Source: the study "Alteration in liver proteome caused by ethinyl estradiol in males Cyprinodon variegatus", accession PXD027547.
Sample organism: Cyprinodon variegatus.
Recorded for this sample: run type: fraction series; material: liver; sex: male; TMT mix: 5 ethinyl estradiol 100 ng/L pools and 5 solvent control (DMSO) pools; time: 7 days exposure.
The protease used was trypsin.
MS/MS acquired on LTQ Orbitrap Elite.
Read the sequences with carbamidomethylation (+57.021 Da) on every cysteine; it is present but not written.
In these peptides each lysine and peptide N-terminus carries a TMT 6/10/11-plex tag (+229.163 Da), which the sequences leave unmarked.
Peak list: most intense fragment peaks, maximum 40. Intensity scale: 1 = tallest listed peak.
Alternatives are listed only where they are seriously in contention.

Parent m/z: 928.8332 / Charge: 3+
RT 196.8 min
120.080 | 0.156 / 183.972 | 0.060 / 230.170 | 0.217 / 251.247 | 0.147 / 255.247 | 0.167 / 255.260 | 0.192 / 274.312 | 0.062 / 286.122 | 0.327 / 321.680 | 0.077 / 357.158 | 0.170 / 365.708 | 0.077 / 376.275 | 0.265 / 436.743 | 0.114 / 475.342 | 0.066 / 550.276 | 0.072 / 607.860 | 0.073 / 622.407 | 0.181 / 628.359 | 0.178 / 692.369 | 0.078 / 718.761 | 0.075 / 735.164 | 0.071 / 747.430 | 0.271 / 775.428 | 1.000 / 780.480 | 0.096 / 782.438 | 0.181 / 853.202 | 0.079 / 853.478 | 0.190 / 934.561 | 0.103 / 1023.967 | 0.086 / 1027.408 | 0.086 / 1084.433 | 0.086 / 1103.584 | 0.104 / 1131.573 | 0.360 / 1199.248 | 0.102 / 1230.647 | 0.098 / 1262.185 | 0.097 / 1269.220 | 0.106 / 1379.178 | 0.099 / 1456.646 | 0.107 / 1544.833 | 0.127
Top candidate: GIGNGFPMGAVVTTSEIAACFVK [0.90]
Modified residues: only the fixed ones; Formula: C119[13C]8H204N28[15N]2O35S2; Error: +0.8 ppm; Share of listed intensity explained: 61%; Backbone bonds with an ion: 9 of 22; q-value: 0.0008; Measured neutral mass: 2783.478 Da
Fragment annotation: 376.275: y1 +K | 475.342: y2 +V | 622.407: y3 +F | 782.438: y4 +C | 853.478: y5 +A | 628.359: b5 | 775.428: b6 +F | 1131.573: b10 | 1230.647: b11 +V | 747.430: a6 | 1103.584: a10 | 286.122: internal-PMG | 357.158: internal-PMGA | 120.080: immonium F | 230.170: tag ion